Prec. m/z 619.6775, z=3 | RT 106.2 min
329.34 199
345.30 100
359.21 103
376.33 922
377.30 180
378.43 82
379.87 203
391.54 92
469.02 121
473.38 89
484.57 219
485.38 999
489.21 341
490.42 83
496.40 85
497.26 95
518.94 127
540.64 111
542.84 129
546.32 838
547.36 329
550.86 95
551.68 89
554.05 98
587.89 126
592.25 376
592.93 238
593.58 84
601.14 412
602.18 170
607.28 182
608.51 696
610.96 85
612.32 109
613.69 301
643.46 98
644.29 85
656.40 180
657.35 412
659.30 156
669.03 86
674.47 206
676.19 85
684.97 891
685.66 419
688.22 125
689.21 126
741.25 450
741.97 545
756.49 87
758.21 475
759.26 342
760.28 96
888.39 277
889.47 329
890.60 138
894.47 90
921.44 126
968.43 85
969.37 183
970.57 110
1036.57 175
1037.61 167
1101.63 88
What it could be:
- [TMT6plex]-EQTAVYDFQGLK[TMT6plex], 99%
Mods: a TMT 6/10/11-plex tag on the N-terminus and a TMT 6/10/11-plex tag on K12
Chemical formula: C79[13C]8H135N17[15N]2O25
Mass error: +1.1 ppm
Explained intensity: 41%
Bond coverage: 10 of 11
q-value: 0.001
Neutral mass: 1856.011 Da
Order taken from the database: T3-A4
Identified fragments: 376.33 (y1) | 684.97 (b10^2+) | 546.32 (y3) | 758.21 (b5) | 685.66 (y10^2+) | 592.25 (b8^2+) | 489.21 (y2) | 547.36 (y3 iso1) | 613.69 (precursor-18^3+) | 674.47 (y4) | 377.30 (y1 iso1) | 656.40 (b9^2+ or y4-18) | 1036.57 (b7) | 659.30 (b4) | 518.94 (b7^2+) | 921.44 (b6) | 359.21 (b1)

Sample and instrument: Taxon: Paratrimastix pyriformis. Recorded for this sample: material: cells; tmt channels: differential centrifugation subcellular fractions (LOPIT). The sample was digested using trypsin. Data were collected with CID fragmentation on Orbitrap Fusion. Fragment masses are of low resolution, good to about 0.5 m/z.